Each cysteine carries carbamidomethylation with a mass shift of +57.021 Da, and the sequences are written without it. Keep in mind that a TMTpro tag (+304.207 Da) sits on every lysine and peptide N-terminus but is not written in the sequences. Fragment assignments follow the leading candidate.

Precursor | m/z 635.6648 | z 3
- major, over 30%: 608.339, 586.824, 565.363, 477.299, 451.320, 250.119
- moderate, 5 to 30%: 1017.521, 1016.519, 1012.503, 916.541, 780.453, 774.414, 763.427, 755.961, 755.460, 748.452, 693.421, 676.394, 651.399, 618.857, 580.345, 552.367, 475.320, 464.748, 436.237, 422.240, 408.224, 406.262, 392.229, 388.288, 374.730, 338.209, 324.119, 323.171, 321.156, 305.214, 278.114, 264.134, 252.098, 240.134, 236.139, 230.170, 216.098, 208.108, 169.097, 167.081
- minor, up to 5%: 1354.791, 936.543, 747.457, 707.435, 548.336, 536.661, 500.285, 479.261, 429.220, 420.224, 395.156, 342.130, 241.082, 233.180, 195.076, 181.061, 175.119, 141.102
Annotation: y1 +K = 451.32 | y2 +N = 565.36 | y3 +Q = 693.42 | y4 +S = 780.45 | y6 +GV = 936.54 | b1 +T = 406.26 | b2 +A = 477.30 | b3 +M = 608.34 | y2-NH3 = 548.34 | y3-NH3 = 676.39 | y4-NH3 = 763.43 | b5-H3PO4 = 774.41 | a3 = 580.35 | internal-SQ = 216.10 | whole tag = 305.21
Best hit: TAMPS(+79.97)PGVSQNK (prob. 99%)
Modified residues: phosphorylation on S5
Elemental formula: C66[13C]14H136N17[15N]4O27PS
Monoisotopic mass: 1903.9724 Da
Explained intensity: 43%
Bonds covered: 8 of 11
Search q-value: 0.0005
Source protein: B-cell CLL/lymphoma 9-like protein (Bcl9l, Q67FY2)
Taxon: Mus musculus
Precursor neutral mass: 1903.973 Da

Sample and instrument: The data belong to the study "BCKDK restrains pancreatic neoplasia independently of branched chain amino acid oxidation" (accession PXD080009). Organism: Mus musculus. Sample details: material: pancreas tissue; extract: phosphopeptide enrichment (Fe-NTA). The peptides come from proteins digested with trypsin. Measured on Orbitrap Fusion Lumos (HCD).